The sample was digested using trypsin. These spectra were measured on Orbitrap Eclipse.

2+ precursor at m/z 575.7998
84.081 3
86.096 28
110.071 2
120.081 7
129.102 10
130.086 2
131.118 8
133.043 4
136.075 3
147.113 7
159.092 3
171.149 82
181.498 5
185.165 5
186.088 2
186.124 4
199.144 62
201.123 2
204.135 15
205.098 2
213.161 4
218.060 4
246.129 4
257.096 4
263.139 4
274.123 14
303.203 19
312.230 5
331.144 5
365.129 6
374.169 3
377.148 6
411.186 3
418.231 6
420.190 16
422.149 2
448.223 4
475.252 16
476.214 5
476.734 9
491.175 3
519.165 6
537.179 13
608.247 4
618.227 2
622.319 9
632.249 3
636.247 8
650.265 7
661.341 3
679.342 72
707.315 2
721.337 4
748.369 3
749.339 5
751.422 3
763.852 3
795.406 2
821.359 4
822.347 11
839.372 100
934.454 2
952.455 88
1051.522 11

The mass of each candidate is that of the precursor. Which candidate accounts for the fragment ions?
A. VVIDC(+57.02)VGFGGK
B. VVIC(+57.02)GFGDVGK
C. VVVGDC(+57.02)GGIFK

Pick B, VVIC(+57.02)GFGDVGK. The number of matched b and y ions is 9 for A, 14 for B and 5 for C.

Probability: 0.99
Fragment matches: 84.081 is K-NH3 immonium; 86.096 is L/I immonium; 120.081 is F immonium; 129.102 is y1-H2O; 130.086 is y1-NH3; 133.043 is C(cam) immonium; 147.113 is y1; 171.149 is a2; 185.165 is int VI-CO; 186.124 is y2-H2O; 199.144 is b2; 204.135 is y2; 205.098 is int GF; 213.161 is int VI; 218.060 is int C(+57.02)G; 246.129 is int IC(+57.02)-CO; 274.123 is int IC(+57.02); 303.203 is y3; 312.230 is b3; 331.144 is int IC(+57.02)G; 365.129 is int C(+57.02)GF; 377.148 is int GFGD; 411.186 is y8-H2O²⁺; 418.231 is y4; 420.190 is y8²⁺; 422.149 is int C(+57.02)GFG; 475.252 is y5; 476.734 is y9²⁺; 622.319 is y6; 679.342 is y7; 821.359 is y8-H2O; 822.347 is y8-NH3; 839.372 is y8; 934.454 is y9-H2O; 952.455 is y9; 1051.522 is y10